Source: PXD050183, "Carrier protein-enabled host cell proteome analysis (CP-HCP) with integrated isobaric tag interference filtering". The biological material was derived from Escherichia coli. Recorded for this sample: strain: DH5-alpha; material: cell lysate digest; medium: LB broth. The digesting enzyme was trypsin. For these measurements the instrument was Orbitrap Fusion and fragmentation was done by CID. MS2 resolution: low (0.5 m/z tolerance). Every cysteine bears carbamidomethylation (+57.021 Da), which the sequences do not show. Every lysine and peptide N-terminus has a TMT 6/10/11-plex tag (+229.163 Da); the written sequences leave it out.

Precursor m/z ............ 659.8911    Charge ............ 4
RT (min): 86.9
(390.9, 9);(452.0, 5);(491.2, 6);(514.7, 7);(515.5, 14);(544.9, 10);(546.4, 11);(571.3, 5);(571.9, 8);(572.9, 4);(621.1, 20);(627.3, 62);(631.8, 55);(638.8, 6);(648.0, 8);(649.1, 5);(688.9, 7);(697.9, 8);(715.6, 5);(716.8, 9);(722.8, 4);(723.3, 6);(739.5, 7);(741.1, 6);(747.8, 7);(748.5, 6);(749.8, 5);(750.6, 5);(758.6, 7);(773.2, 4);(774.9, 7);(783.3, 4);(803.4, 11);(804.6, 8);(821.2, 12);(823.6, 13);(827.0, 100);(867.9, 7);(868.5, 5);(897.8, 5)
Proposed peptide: WKEGEATLAPSLDLVGKI, carrying a sodium ion in place of a proton (+21.982 Da) at an undetermined site (40%); else something unlisted (60%)
Ions assigned: 546.4 (y(3)), 758.6 (y(5)), 688.9 (y(11)²⁺), 739.5 (y(12)²⁺), 774.9 (y(13)²⁺), 867.9 (y(15)²⁺), 544.9 (b(5)²⁺), 627.3 (y(4)-H2O)